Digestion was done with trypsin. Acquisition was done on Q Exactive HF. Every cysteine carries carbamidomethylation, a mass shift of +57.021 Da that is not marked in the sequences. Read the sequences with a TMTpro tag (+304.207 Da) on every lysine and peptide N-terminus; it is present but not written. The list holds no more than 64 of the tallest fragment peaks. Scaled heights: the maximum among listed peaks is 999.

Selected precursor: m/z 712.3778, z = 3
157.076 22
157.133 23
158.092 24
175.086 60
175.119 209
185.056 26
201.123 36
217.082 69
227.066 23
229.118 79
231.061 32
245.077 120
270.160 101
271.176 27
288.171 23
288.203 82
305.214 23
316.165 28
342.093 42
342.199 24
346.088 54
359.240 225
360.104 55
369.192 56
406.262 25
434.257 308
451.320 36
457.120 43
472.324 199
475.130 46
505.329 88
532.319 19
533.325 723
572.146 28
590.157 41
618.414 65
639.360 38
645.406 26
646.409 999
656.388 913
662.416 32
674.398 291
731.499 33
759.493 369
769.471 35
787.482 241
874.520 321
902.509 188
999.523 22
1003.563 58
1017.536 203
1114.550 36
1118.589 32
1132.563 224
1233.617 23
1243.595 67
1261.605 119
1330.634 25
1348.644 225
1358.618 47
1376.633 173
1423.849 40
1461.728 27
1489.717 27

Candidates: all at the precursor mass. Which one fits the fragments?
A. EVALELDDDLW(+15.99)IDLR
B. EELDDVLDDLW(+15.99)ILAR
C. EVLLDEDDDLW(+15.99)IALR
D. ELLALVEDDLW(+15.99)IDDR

C, sequence EVLLDEDDDLW(+15.99)IALR. In terms of matched b and y ions, the counts are 4 for A, 12 for B, 22 for C and 2 for D.

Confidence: strong
Annotated peaks: y1-NH3 (158.092) | y1 (175.119) | internal LD-CO (201.123) | internal DE-CO (217.082) | internal DE-H2O (227.066) | internal LD (229.118) | internal DD (231.061) | internal DE (245.077) | y2-NH3 (271.176) | internal LW(+15.99)-CO (288.171) | y2 (288.203) | cleaved tag (305.214) | internal LW(+15.99) (316.165) | internal DED-H2O (342.093) | internal DDD (346.088) | y3 (359.240) | internal DED (360.104) | a1 (406.262) | b1 (434.257) | y4 (472.324) | internal DEDD (475.130) | a2 (505.329) | b2 (533.325) | a3 (618.414) | b3 (646.409) | y5 (674.398) | a4 (731.499) | b4 (759.493) | y6 (787.482) | b5 (874.520) | y7 (902.509) | y8-H2O (999.523) | b6 (1003.563) | y8 (1017.536) | y9-H2O (1114.550) | b7 (1118.589) | y9 (1132.563) | b8 (1233.617) | y10-H2O (1243.595) | y10 (1261.605) | b9-H2O (1330.634) | b9 (1348.644) | y11-H2O (1358.618) | y11 (1376.633) | b10 (1461.728) | y12 (1489.717)